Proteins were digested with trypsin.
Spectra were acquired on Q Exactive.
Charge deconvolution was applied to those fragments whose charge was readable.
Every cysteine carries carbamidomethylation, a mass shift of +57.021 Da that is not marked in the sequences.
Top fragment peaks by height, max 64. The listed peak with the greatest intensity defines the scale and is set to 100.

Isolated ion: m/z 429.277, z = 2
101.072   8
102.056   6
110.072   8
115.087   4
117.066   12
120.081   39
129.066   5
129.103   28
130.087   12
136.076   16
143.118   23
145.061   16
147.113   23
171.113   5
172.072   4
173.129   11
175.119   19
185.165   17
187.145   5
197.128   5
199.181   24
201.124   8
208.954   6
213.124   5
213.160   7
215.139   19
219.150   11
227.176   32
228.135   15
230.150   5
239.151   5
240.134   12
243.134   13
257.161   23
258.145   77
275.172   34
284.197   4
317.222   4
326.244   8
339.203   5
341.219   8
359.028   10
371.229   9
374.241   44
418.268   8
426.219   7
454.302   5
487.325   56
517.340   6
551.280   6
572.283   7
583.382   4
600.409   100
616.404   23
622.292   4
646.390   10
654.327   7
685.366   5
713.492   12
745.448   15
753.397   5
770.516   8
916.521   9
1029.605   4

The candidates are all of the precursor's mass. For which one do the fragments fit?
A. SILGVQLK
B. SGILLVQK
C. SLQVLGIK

Option B: SGILLVQK. The b and y ions that match come to 5 for A, 11 for B and 4 for C.

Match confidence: firm
Ions assigned: imm(Q) (101.072); a2 (117.066); y1-H2O (129.103); y1-NH3 (130.087); int(GI-CO) (143.118); b2 (145.061); y1 (147.113); int(GI) (171.113); int(LV-CO) (185.165); int(IL-CO) (199.181); int(LV) (213.160); int(IL) (227.176); int(VQ) (228.135); a3 (230.150); b3-H2O (240.134); y2-H2O (257.161); b3 (258.145); y2 (275.172); int(GIL) (284.197); int(LLV) (326.244); int(LVQ) (341.219); b4 (371.229); y3 (374.241); int(LLVQ) (454.302); y4 (487.325); b6 (583.382); y5 (600.409); y6 (713.492); y7 (770.516)